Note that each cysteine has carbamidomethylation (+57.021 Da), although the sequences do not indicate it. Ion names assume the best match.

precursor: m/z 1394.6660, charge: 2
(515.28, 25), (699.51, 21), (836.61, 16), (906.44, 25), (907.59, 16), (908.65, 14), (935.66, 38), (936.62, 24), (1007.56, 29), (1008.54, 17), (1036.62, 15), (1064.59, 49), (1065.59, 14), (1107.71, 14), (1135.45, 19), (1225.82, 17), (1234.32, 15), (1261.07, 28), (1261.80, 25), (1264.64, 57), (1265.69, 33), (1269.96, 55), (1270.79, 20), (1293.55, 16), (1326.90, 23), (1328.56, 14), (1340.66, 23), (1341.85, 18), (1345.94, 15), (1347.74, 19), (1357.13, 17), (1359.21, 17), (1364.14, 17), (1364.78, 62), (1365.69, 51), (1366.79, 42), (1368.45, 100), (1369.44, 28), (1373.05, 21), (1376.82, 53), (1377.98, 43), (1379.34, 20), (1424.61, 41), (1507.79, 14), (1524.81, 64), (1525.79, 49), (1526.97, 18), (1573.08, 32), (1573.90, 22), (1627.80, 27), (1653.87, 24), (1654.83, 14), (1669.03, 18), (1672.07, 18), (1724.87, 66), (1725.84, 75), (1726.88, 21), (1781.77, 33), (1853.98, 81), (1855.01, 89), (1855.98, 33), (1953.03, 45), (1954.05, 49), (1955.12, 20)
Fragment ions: y4 (515.28); b6 (699.51); b7 (836.61); y7 (906.44); y7 isotope (907.59); b8 (935.66); b8 isotope (936.62); y8 (1007.56); y8 isotope (1008.54); a9 (1036.62); b9 (1064.59); b9 isotope (1065.59); b10 (1135.45); y20^2+ (1234.32); b11 (1264.64); b11 isotope (1265.69); y21^2+ (1269.96); y11-17 (1347.74); y11 (1364.78); y11 isotope (1365.69); b12 (1424.61); y12-17 (1507.79); y12 (1524.81); y12 isotope (1525.79); y13 (1653.87); y13 isotope (1654.83); y14 (1724.87); y14 isotope (1725.84); b15 (1781.77); y15 (1853.98); y15 isotope (1855.01); y16 (1953.03); y16 isotope (1954.05)
Candidate: HLAEFTHVEAECPFLTFEDLLNR (high)
Precursor mass error: -5.5 ppm
Backbone bonds with an ion: 12 of 22
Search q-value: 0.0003
Protein: Asparagine--tRNA ligase, cytoplasmic (Nars1, Q8BP47)
Location: 342-364
Observed mass: 2787.317 Da
Residues whose order the peaks leave open: H1-L2, E4-T6, P13-L15, F17-D19, L20-R23

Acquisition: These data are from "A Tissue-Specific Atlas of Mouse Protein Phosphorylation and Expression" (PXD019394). Sample: Mus musculus. Sample conditions: run type: fraction series; material: brain; extract: whole proteome, in-gel tryptic digest; fraction: 7. Proteins were cut into peptides with trypsin. Data were collected with CID fragmentation on LTQ Orbitrap. Fragments were measured at unit resolution, so match them within 0.5 m/z.